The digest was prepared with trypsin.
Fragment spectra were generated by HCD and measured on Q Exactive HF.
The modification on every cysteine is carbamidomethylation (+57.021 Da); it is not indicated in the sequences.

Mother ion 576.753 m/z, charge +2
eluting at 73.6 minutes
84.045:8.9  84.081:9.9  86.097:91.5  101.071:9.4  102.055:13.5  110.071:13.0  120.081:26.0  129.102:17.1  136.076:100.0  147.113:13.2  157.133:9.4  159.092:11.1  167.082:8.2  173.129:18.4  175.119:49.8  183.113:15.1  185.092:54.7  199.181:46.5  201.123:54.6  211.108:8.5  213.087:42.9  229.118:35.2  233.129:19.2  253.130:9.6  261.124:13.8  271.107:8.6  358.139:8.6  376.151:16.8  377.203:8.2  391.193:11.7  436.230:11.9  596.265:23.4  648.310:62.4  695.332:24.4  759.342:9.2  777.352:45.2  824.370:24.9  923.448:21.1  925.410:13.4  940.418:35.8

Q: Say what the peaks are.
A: 175.119 (y1 +R), 391.193 (y3 +TD), 648.310 (y5 +AW), 777.352 (y6 +E), 940.418 (y7 +Y), 213.087 (b2 +DP), 376.151 (b3 +Y), 759.342 (y6-H2O), 358.139 (b3-H2O), 185.092 (a2), 233.129 (int(PY-CO)), 261.124 (int(PY)), 84.045 (E-H2O immonium), 102.055 (E immonium), 136.076 (Y immonium), 159.092 (W immonium)

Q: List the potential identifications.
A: DPYEAWTDR (prob. 0.99)

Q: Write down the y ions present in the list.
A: y1, y3, y5, y6 and y7.

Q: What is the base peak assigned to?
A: It is Y immonium at m/z 136.076: the immonium ion of tyrosine.

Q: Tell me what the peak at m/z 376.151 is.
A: The peak at m/z 376.151 comes from b3, that is, the first 3 residues (DPY), charge 1+.